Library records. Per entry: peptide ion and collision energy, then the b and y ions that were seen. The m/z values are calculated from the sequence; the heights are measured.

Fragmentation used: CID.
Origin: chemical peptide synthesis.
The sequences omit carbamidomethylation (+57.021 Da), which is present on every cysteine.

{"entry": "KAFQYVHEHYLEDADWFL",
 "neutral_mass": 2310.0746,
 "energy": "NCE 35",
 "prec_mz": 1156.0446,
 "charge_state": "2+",
 "peaks": {"347.208": [1, "b3"], "465.250": [1, "y3"], "475.266": [1, "b4"], "570.783": [1, "b9(2+)"], "580.277": [1, "y4"], "638.330": [2, "b5"], "651.314": [1, "y5"], "652.315": [2, "b10(2+)"], "708.857": [3, "b11(2+)"], "719.320": [1, "y11(2+)"], "737.398": [5, "b6"], "766.341": [1, "y6"], "773.378": [4, "b12(2+)"], "830.891": [9, "b13(2+)"], "837.383": [1, "y13(2+)"], "866.410": [10, "b14(2+)"], "874.457": [7, "b7"], "895.383": [3, "y7"], "918.915": [1, "y14(2+)"], "923.923": [49, "b15(2+)"], "1003.500": [14, "b8"], "1008.467": [9, "y8"], "1016.963": [62, "b16(2+)"], "1056.479": [3, "y16(2+)"], "1090.497": [100, "b17(2+)"], "1091.997": [8, "y17(2+)"], "1140.558": [6, "b9"], "1171.531": [1, "y9"], "1303.622": [10, "b10"], "1308.589": [6, "y10"], "1416.706": [9, "b11"], "1437.632": [3, "y11"], "1545.749": [10, "b12"], "1574.691": [7, "y12"], "1660.775": [9, "b13"], "1673.759": [2, "y13"], "1731.812": [3, "b14"], "1836.823": [1, "y14"], "1846.839": [6, "b15"], "1964.881": [1, "y15"]}}

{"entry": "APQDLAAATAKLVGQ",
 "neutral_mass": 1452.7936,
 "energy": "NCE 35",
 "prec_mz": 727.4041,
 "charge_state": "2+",
 "peaks": {"204.098": [1, "y2"], "297.156": [1, "b3"], "303.166": [6, "y3"], "394.237": [2, "y8(2+)"], "412.183": [10, "b4"], "416.250": [5, "y4"], "465.274": [2, "y10(2+)"], "519.783": [2, "b11(2+)"], "525.267": [21, "b5"], "544.345": [20, "y5"], "576.325": [24, "b12(2+)"], "579.330": [4, "y12(2+)"], "596.304": [31, "b6"], "615.382": [26, "y6"], "625.859": [27, "b13(2+)"], "643.359": [3, "y13(2+)"], "654.370": [5, "b14(2+)"], "667.341": [28, "b7"], "691.886": [9, "y14(2+)"], "716.430": [33, "y7"], "738.378": [15, "b8"], "787.467": [37, "y8"], "839.426": [13, "b9"], "858.504": [49, "y9"], "910.463": [10, "b10"], "929.541": [40, "y10"], "1038.558": [11, "b11"], "1042.625": [7, "y11"], "1151.642": [31, "b12"], "1157.652": [6, "y12"], "1250.710": [100, "b13"], "1285.711": [1, "y13"], "1307.732": [21, "b14"]}}

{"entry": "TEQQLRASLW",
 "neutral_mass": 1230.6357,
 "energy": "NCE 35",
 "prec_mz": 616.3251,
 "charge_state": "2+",
 "peaks": {"205.097": [34, "y1"], "231.098": [5, "b2"], "318.181": [25, "y2"], "359.156": [4, "b3"], "373.221": [1, "y6(2+)"], "405.213": [4, "y3"], "414.222": [1, "b7(2+)"], "437.251": [1, "y7(2+)"], "457.738": [9, "b8(2+)"], "476.250": [16, "y4"], "487.215": [6, "b4"], "501.280": [30, "y8(2+)"], "514.280": [38, "b9(2+)"], "565.801": [2, "y9(2+)"], "600.299": [18, "b5"], "632.352": [33, "y5"], "745.436": [15, "y6"], "756.400": [31, "b6"], "827.437": [15, "b7"], "873.494": [12, "y7"], "914.469": [34, "b8"], "1001.553": [15, "y8"], "1027.553": [100, "b9"]}}

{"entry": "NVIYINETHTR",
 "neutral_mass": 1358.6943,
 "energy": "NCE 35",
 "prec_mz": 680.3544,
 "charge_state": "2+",
 "peaks": {"214.119": [11, "b2"], "276.167": [6, "y2"], "327.203": [30, "b3"], "379.183": [1, "y6(2+)"], "413.226": [9, "y3"], "435.725": [5, "y7(2+)"], "490.266": [18, "b4"], "514.273": [15, "y4"], "517.257": [16, "y8(2+)"], "542.775": [1, "b9(2+)"], "573.799": [100, "y9(2+)"], "593.299": [1, "b10(2+)"], "603.350": [8, "b5"], "623.333": [7, "y10(2+)"], "643.316": [13, "y5"], "717.393": [1, "b6"], "757.359": [56, "y6"], "846.436": [5, "b7"], "870.443": [51, "y7"], "947.483": [3, "b8"], "1033.506": [92, "y8"], "1084.542": [6, "b9"], "1146.590": [36, "y9"], "1185.590": [3, "b10"], "1245.659": [1, "y10"]}}

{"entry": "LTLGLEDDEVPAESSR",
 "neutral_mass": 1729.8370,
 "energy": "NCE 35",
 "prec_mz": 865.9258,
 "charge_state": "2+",
 "peaks": {"262.151": [1, "y2"], "328.223": [1, "b3"], "349.183": [5, "y3"], "385.245": [1, "b4"], "478.226": [3, "y4"], "498.329": [1, "b5"], "549.263": [2, "y5"], "552.744": [1, "y10(2+)"], "627.371": [2, "b6"], "646.315": [100, "y6"], "673.807": [1, "y12(2+)"], "702.318": [2, "y13(2+)"], "742.398": [4, "b7"], "745.384": [12, "y7"], "758.860": [16, "y14(2+)"], "809.384": [1, "y15(2+)"], "857.425": [5, "b8"], "874.427": [4, "y8"], "986.468": [6, "b9"], "989.453": [7, "y9"], "1085.536": [32, "b10"], "1104.480": [13, "y10"], "1182.589": [1, "b11"], "1233.523": [13, "y11"], "1253.626": [2, "b12"], "1346.607": [2, "y12"], "1382.669": [5, "b13"], "1403.629": [5, "y13"], "1469.701": [1, "b14"], "1516.713": [1, "y14"], "1556.733": [1, "b15"]}}

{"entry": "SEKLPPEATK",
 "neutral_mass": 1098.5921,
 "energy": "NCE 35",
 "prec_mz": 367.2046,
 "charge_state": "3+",
 "peaks": {"147.113": [13, "y1"], "160.102": [1, "y3(2+)"], "173.092": [7, "b3(2+)"], "217.082": [12, "b2"], "248.160": [2, "y2"], "273.150": [10, "y5(2+)"], "278.160": [19, "b5(2+)"], "319.198": [19, "y3"], "321.676": [33, "y6(2+)"], "326.687": [16, "b6(2+)"], "345.177": [9, "b3"], "378.219": [3, "y7(2+)"], "391.208": [11, "b7(2+)"], "426.727": [2, "b8(2+)"], "442.266": [57, "y8(2+)"], "448.240": [20, "y4"], "458.261": [41, "b4"], "477.251": [100, "b9(2+)"], "506.787": [7, "y9(2+)"], "545.293": [39, "y5"], "555.314": [11, "b5"], "642.346": [5, "y6"], "755.430": [2, "y7"], "781.409": [1, "b7"]}}

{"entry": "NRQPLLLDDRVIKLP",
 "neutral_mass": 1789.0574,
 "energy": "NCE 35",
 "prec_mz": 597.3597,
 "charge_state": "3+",
 "peaks": {"179.128": [1, "y3(2+)"], "229.155": [5, "y2"], "248.635": [1, "b4(2+)"], "271.151": [1, "b2"], "285.205": [1, "y5(2+)"], "305.177": [1, "b5(2+)"], "357.250": [2, "y3"], "361.719": [3, "b6(2+)"], "363.255": [4, "y6(2+)"], "399.210": [2, "b3"], "418.261": [1, "b7(2+)"], "420.769": [10, "y7(2+)"], "470.334": [1, "y4"], "475.775": [1, "b8(2+)"], "478.282": [1, "y8(2+)"], "496.263": [5, "b4"], "533.288": [4, "b9(2+)"], "534.824": [1, "y9(2+)"], "569.402": [22, "y5"], "591.366": [2, "y10(2+)"], "609.347": [2, "b5"], "611.339": [1, "b10(2+)"], "660.873": [3, "b11(2+)"], "696.435": [1, "y12(2+)"], "717.415": [27, "b12(2+)"], "722.431": [2, "b6"], "725.503": [10, "y6"], "760.464": [1, "y13(2+)"], "781.462": [81, "b13(2+)"], "835.515": [1, "b7"], "838.004": [100, "b14(2+)"], "838.515": [100, "y14(2+)"], "840.530": [5, "y7"], "950.542": [12, "b8"], "955.557": [1, "y8"], "1065.569": [2, "b9"], "1068.641": [1, "y9"]}}

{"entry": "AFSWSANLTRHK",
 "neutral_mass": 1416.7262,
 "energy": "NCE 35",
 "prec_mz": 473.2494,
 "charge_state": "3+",
 "peaks": {"147.113": [1, "y1"], "219.113": [9, "b2"], "271.164": [1, "y4(2+)"], "284.172": [1, "y2"], "306.145": [2, "b3"], "327.706": [1, "y5(2+)"], "384.727": [2, "y6(2+)"], "420.246": [1, "y7(2+)"], "440.273": [1, "y3"], "463.762": [4, "y8(2+)"], "492.224": [1, "b4"], "541.320": [1, "y4"], "556.802": [7, "y9(2+)"], "567.788": [1, "b10(2+)"], "579.256": [1, "b5"], "600.318": [100, "y10(2+)"], "636.318": [1, "b11(2+)"], "650.293": [1, "b6"], "654.405": [1, "y5"], "673.852": [3, "y11(2+)"], "764.336": [1, "b7"], "926.517": [1, "y8"], "978.468": [1, "b9"], "1134.569": [1, "b10"]}}

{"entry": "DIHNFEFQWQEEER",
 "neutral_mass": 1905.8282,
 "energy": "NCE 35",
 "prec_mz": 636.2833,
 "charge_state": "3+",
 "peaks": {"183.592": [1, "b3(2+)"], "217.106": [1, "y3(2+)"], "229.118": [2, "b2"], "281.627": [1, "y4(2+)"], "304.162": [6, "y2"], "314.148": [2, "b5(2+)"], "345.656": [9, "y5(2+)"], "366.177": [1, "b3"], "378.669": [5, "b6(2+)"], "433.204": [29, "y3"], "438.696": [55, "y6(2+)"], "452.203": [23, "b7(2+)"], "480.220": [8, "b4"], "502.725": [25, "y7(2+)"], "516.233": [100, "b8(2+)"], "562.247": [78, "y4"], "576.259": [28, "y8(2+)"], "609.272": [65, "b9(2+)"], "627.289": [66, "b5"], "673.302": [73, "b10(2+)"], "690.305": [65, "y5"], "714.315": [4, "y10(2+)"], "737.823": [41, "b11(2+)"], "756.331": [39, "b6"], "771.336": [3, "y11(2+)"], "802.344": [14, "b12(2+)"], "839.866": [4, "y12(2+)"], "866.866": [20, "b13(2+)"], "876.385": [80, "y6"], "896.408": [3, "y13(2+)"], "903.400": [23, "b7"], "1004.443": [8, "y7"], "1031.458": [60, "b8"], "1151.512": [2, "y8"], "1217.537": [8, "b9"], "1345.596": [1, "b10"]}}

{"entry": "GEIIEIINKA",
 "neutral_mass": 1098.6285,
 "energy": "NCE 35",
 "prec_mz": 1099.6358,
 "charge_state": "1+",
 "peaks": {"332.193": [4, "y3"], "413.239": [13, "b4"], "445.277": [15, "y4"], "542.282": [35, "b5"], "558.361": [12, "y5"], "655.366": [100, "b6"], "687.404": [10, "y6"], "768.450": [65, "b7"], "800.488": [11, "y7"], "882.493": [19, "b8"], "913.572": [16, "y8"], "1010.588": [40, "b9"], "1042.614": [3, "y9"]}}

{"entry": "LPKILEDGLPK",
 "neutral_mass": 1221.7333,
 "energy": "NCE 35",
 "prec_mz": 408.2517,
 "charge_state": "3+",
 "peaks": {"147.113": [1, "y1"], "170.123": [1, "b3(2+)"], "179.128": [1, "y3(2+)"], "211.144": [1, "b2"], "244.166": [4, "y2"], "265.153": [1, "y5(2+)"], "283.207": [1, "b5(2+)"], "329.674": [1, "y6(2+)"], "339.239": [1, "b3"], "347.729": [3, "b6(2+)"], "357.250": [1, "y3"], "386.216": [1, "y7(2+)"], "405.242": [1, "b7(2+)"], "414.271": [2, "y4"], "433.753": [1, "b8(2+)"], "442.758": [1, "y8(2+)"], "452.323": [1, "b4"], "490.295": [1, "b9(2+)"], "506.806": [6, "y9(2+)"], "529.298": [6, "y5"], "538.821": [1, "b10(2+)"], "555.332": [100, "y10(2+)"], "565.407": [1, "b5"], "658.341": [2, "y6"], "694.450": [1, "b6"], "771.425": [1, "y7"], "809.477": [1, "b7"], "866.498": [1, "b8"], "884.509": [2, "y8"], "979.582": [1, "b9"], "1012.604": [1, "y9"]}}

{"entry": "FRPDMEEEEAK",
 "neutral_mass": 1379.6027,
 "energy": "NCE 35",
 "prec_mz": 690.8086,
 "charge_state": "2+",
 "peaks": {"218.150": [14, "y2"], "303.142": [1, "y5(2+)"], "304.177": [19, "b2"], "324.152": [1, "b5(2+)"], "347.193": [5, "y3"], "388.673": [2, "b6(2+)"], "401.230": [1, "b3"], "433.184": [1, "y7(2+)"], "453.195": [3, "b7(2+)"], "476.235": [13, "y4"], "490.698": [1, "y8(2+)"], "516.257": [49, "b4"], "517.716": [15, "b8(2+)"], "539.224": [5, "y9(2+)"], "582.237": [8, "b9(2+)"], "605.278": [14, "y5"], "617.756": [6, "b10(2+)"], "647.297": [8, "b5"], "734.320": [3, "y6"], "776.340": [26, "b6"], "865.361": [42, "y7"], "905.382": [38, "b7"], "980.388": [2, "y8"], "1034.425": [41, "b8"], "1077.440": [59, "y9"], "1163.467": [100, "b9"], "1233.542": [1, "y10"], "1234.505": [52, "b10"]}}